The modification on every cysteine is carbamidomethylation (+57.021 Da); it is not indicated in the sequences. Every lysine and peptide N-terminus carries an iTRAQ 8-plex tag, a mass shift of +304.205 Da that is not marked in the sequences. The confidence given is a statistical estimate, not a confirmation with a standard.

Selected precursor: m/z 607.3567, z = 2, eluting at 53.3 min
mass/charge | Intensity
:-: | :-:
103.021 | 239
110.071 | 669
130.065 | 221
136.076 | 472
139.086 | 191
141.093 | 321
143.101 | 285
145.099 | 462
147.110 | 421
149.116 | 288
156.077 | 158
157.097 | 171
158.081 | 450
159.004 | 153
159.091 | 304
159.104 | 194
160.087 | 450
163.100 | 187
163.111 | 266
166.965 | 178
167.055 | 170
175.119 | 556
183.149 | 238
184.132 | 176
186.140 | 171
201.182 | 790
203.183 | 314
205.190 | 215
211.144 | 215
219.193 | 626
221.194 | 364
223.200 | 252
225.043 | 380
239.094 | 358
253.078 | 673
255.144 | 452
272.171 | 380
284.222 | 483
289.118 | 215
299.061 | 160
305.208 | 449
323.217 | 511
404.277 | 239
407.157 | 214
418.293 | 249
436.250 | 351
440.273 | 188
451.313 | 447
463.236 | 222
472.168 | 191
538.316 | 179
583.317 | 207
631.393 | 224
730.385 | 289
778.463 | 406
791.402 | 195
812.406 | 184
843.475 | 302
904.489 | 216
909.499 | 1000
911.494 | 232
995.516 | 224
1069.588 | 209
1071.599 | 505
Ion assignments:
175.12	y1 +R
272.17	y2 +P
631.39	y5 +FIV
778.46	y6 +F
436.25	b1 +M
583.32	b2 +F
730.39	b3 +F
843.48	b4 +I
255.14	y2-NH3
Putative IDs:
1) MFFIVPR (0.98)
Chemical formula: C52[13C]7H92N13[15N]O11S | Calculated mass: 1212.6996 Da | Error: -0.6 ppm | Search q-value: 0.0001 | Cleavage: one end was not made by the enzyme

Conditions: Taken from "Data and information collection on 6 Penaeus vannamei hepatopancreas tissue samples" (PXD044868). The specimen is from Penaeus vannamei. The sample: material: hepatopancreas; treatment: white spot syndrome virus infection; time: 12 h post infection. Protease: trypsin. Mass spectrometer used: Q Exactive HF.